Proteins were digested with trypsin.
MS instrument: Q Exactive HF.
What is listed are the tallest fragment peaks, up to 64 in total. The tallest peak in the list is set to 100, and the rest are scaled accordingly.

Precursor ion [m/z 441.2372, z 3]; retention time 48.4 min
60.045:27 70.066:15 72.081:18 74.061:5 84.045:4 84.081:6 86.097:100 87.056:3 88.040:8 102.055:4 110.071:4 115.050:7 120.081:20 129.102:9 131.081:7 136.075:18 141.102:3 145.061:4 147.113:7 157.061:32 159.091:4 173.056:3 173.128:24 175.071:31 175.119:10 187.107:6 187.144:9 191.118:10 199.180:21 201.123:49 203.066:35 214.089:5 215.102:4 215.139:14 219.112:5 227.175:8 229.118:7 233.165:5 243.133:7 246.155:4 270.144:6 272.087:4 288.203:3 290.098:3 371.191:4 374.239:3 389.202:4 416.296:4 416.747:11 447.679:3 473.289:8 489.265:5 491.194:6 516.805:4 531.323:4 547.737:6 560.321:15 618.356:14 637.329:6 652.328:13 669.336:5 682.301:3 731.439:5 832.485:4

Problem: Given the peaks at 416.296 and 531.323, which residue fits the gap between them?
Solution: A difference of 115.027 is observed; it matches aspartate (D), residue mass 115.027.

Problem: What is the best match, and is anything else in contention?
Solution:
1. SDSSLTLSDIKR (firm)

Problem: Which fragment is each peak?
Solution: 175.119 = y1, 416.296 = y3, 531.323 = y4, 618.356 = y5, 731.439 = y6, 832.485 = y7, 416.747 = y7++, 473.289 = y8++, 516.805 = y9++, 560.321 = y10++, 203.066 = b2, 290.098 = b3, 272.087 = b3-H2O, 60.045 = a1, 175.071 = a2, 389.202 = int(SSLT), 74.061 = immonium T, 84.081 = immonium K-NH3, 86.097 = immonium L/I, 88.040 = immonium D

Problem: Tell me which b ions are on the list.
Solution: b2 and b3.

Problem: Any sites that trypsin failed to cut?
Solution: 1, located after K11.

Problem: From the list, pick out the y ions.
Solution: y1, y3, y4, y5, y6, y7, y8, y9 and y10.

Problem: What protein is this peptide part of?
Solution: Acyl-coenzyme A oxidase (CNAG_07747, J9VTQ0), residues 485 to 496.